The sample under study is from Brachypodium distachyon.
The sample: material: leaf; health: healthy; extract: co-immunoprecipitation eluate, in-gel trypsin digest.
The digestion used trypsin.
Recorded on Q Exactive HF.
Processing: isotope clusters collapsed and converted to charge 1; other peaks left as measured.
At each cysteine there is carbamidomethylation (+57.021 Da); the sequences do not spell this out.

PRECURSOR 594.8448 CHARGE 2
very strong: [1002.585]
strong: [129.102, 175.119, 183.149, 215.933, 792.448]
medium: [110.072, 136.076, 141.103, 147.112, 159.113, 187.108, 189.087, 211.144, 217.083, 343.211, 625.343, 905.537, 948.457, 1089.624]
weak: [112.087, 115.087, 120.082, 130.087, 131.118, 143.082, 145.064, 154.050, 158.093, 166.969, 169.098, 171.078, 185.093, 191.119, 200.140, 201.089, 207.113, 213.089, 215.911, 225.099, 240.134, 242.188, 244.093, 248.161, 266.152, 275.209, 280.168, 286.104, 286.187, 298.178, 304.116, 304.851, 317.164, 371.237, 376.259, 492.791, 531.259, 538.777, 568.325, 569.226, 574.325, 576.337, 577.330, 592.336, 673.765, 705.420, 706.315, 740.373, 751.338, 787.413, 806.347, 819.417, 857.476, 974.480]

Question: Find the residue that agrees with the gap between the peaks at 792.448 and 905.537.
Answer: Observed difference: 113.089. Matching residue: leucine or isoleucine (L/I). Residue mass: 113.084.

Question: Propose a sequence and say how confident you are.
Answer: VSPLSLSEKTK, confident

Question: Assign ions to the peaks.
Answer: 147.112 is y1; 248.161 is y2; 376.259 is y3; 592.336 is y5; 705.420 is y6; 792.448 is y7; 905.537 is y8; 1002.585 is y9; 1089.624 is y10; 187.108 is b2; 129.102 is y1-H2O; 130.087 is y1-NH3; 574.325 is y5-H2O; 492.791 is y9-H2O^2+; 169.098 is b2-H2O; 266.152 is b3-H2O; 159.113 is a2; 280.168 is int SPL-H2O; 298.178 is int SPL

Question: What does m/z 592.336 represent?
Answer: Peak at m/z 592.336, assigned y5: the last 5 residues (SEKTK), charge 1+.

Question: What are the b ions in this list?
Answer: b2.